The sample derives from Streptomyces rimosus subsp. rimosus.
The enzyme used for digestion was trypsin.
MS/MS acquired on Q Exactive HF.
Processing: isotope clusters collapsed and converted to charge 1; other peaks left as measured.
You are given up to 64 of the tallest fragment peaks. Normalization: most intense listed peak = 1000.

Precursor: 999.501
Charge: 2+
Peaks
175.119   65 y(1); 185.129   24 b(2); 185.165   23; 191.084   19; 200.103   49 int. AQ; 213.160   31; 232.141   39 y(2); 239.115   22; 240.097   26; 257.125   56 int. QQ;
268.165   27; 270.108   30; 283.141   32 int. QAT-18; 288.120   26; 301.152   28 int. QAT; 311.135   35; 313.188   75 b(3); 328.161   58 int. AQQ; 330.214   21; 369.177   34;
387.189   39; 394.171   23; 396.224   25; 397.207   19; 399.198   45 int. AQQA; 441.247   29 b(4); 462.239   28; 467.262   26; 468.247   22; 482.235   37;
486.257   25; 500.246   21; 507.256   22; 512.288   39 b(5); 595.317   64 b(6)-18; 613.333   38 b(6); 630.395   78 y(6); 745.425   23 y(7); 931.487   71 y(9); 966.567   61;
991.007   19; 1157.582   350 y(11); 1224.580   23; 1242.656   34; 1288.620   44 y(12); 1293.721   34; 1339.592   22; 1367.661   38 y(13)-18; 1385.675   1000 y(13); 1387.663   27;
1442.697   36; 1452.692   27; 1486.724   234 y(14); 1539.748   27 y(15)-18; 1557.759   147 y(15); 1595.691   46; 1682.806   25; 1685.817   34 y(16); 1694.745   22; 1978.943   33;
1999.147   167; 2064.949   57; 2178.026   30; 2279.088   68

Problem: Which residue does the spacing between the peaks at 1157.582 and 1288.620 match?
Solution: For a gap of 131.038, the match is methionine (M), with residue mass 131.040.

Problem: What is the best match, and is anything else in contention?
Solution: IAQQATPMPEGEDLATLGR
Conf.: almost certain
Alternative assignments: none close

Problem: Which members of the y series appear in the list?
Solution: y1, y2, y6, y7, y9, y11, y12, y13, y14, y15 and y16.

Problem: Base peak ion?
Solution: The annotation at m/z 1385.675 is y(13), which stands for the last 13 residues (PMPEGEDLATLGR), charge 1+.